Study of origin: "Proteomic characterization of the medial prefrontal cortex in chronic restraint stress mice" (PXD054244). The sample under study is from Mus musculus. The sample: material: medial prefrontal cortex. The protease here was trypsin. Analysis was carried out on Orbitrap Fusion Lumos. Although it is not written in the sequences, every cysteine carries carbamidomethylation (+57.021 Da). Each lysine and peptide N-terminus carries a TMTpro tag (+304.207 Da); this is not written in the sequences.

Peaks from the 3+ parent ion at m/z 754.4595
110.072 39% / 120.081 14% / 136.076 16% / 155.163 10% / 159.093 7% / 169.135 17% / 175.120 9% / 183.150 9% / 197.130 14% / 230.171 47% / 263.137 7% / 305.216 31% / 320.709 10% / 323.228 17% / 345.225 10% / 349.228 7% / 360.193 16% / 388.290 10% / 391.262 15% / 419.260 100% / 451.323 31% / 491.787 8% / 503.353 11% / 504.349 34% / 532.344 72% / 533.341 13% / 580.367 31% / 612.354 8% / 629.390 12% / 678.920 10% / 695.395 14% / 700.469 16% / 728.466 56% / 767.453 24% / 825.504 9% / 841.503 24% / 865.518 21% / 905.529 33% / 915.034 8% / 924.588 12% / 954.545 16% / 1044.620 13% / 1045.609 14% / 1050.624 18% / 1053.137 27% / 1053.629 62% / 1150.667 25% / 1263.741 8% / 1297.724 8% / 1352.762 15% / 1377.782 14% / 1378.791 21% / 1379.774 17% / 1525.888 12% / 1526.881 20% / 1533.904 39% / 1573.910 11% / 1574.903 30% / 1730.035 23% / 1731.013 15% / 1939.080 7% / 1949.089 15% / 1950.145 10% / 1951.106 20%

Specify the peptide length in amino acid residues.
Length: 14 residues.

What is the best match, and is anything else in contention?
NLPVPVYLRPLDEK
Certainty: 0.99

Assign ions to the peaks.
451.323  y1
580.367  y2
695.395  y3
905.529  y5
1533.904  y10
767.453  y10++
1730.035  y12
865.518  y12++
419.260  b1
532.344  b2
629.390  b3
728.466  b4
924.588  b6
678.920  b9++
841.503  b12++
1044.620  y6-NH3
391.262  a1
504.349  a2
700.469  a4
169.135  internal-PV-CO
197.130  internal-PV
360.193  internal-PVY
136.076  Imm-Y
305.216  tag ion

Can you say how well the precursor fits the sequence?
The error is +5.6 ppm relative to the theoretical m/z of 754.4553.

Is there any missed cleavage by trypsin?
No.

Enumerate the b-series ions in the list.
b1, b2, b3, b4, b6, b9 and b12.

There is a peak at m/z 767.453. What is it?
mz=767.453; ion=y10++; description=the last 10 residues (PVYLRPLDEK), charge 2+